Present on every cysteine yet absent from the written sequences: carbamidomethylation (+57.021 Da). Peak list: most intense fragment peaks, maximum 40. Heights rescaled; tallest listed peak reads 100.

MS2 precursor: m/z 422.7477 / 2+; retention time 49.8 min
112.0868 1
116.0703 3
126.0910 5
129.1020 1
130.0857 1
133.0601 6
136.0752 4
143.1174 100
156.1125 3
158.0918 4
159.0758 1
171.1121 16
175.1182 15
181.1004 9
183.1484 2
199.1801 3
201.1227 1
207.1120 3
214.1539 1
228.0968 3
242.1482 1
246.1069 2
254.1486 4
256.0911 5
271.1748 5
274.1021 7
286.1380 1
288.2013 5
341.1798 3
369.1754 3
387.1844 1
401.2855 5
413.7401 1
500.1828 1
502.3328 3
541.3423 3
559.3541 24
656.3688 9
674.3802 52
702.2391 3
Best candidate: GIDGTIIR 99%
Theoretical neutral mass: 843.4814 Da
Backbone bonds with an ion: 6 of 7
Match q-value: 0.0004
Organism: Brugia malayi
Assigned peaks:
112.0868 1 R-NH3 immonium
116.0703 3 ?
126.0910 5 ?
129.1020 1 ?
130.0857 1 ?
133.0601 6 ?
136.0752 4 ?
143.1174 100 a2
156.1125 3 ?
158.0918 4 y1-NH3
159.0758 1 int(GT)
171.1121 16 b2
175.1182 15 y1
181.1004 9 ?
183.1484 2 ?
199.1801 3 ?
201.1227 1 ?
207.1120 3 ?
214.1539 1 ?
228.0968 3 ?
242.1482 1 ?
246.1069 2 ?
254.1486 4 ?
256.0911 5 int(DGT-H2O)
271.1748 5 y2-NH3
274.1021 7 int(DGT)
286.1380 1 b3
288.2013 5 y2
341.1798 3 ?
369.1754 3 ?
387.1844 1 int(IDGT)
401.2855 5 y3
413.7401 1 prec-H2O²⁺
500.1828 1 ?
502.3328 3 y4
541.3423 3 y5-H2O
559.3541 24 y5
656.3688 9 y6-H2O
674.3802 52 y6
702.2391 3 ?

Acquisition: Taxon: Brugia malayi. Sample conditions: material: whole worms; time: adult female; treatment: PNGase F deglycosylation in 18O water; extract: total tryptic peptides (no enrichment). Proteins were cut into peptides with trypsin. Instrument and fragmentation method: Q Exactive, HCD.